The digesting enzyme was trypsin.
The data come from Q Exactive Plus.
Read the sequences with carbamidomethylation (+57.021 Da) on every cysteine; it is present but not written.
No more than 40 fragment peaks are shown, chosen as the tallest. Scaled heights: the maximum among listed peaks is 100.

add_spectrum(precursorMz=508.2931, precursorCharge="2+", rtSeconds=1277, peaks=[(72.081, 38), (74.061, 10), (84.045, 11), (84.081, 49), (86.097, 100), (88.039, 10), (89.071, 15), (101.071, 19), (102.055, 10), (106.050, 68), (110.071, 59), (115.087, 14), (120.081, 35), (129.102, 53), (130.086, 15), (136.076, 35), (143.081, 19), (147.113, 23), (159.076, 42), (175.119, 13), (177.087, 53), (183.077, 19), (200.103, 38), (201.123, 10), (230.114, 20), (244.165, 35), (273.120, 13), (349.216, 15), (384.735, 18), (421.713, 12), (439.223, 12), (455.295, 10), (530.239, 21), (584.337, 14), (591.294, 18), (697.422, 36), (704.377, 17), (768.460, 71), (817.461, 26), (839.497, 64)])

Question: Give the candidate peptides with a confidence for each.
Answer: KVQVELAAAS - firm, 99%

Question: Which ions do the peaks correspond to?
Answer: immonium L/I (86.10), b7 (768.46), y1 (106.05), b8 (839.50), y2 (177.09), immonium K-NH3 (84.08), y2-H2O (159.08), immonium V (72.08), b6 (697.42), y3-H2O (230.11), immonium Q (101.07), internal-AA (143.08), b7^2 (384.74), b6^2 (349.22), b5 (584.34), internal-AA-CO (115.09), immonium E-H2O (84.05), y1-H2O (88.04), b4 (455.30), immonium E (102.06)

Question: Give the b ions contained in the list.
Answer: b4, b5, b6, b7 and b8.